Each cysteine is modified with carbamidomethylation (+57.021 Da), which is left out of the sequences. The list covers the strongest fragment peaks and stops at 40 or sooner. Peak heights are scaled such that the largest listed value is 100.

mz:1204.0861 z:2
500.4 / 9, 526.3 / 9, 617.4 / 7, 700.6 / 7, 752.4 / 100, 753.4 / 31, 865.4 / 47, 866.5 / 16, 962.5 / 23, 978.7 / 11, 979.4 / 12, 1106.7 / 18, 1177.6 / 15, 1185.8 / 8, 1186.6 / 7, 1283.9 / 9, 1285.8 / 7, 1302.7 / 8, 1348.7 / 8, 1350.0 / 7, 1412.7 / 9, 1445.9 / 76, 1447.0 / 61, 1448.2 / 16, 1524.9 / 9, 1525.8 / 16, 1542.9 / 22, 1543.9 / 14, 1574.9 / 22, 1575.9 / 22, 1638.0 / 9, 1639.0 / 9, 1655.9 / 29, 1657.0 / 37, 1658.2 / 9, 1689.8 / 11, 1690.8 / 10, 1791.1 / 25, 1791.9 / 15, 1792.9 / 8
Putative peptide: EAGIFVTDEPGNAQILPESYEK, probability 99%
Cleavages seen: 11 of 21; Organism: Thermaerobacillus caldiproteolyticus; Precursor neutral mass: 2406.158 Da; Stretches of unproven order: E1-V6, G11-N12, P17-E18, S19-K22
Fragment ions: 500.4 b5-H2O, 526.3 y4, 617.4 b6, 700.6 b7-H2O, 752.4 y6, 753.4 y6 isotope, 865.4 y7, 866.5 y7 isotope, 962.5 b9, 978.7 y8, 1106.7 y9, 1177.6 y10, 1348.7 y12, 1412.7 b14-NH3, 1445.9 y13, 1447.0 y13 isotope, 1524.9 b15-H2O, 1525.8 b15-NH3, 1542.9 b15, 1543.9 b15 isotope, 1574.9 y14, 1575.9 y14 isotope, 1638.0 b16-H2O, 1655.9 b16, 1657.0 b16 isotope, 1689.8 y15, 1690.8 y15 isotope, 1791.1 y16

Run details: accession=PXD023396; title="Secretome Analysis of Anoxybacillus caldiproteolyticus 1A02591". The material is from Thermaerobacillus caldiproteolyticus. Experimental condition: strain: 1A02591; material: culture supernatant (secretome); medium: casein medium (0.3% casein, 0.2% yeast extract, artificial seawater, pH 7.5); time: 12 h growth at 55°C; extract: TCA/acetone precipitated proteins, trypsin digest; genome: JAEILW000000000. Enzyme: trypsin. How were the spectra acquired? On LTQ Orbitrap Elite, using CID. The fragment scans are low resolution (about ±0.5 m/z).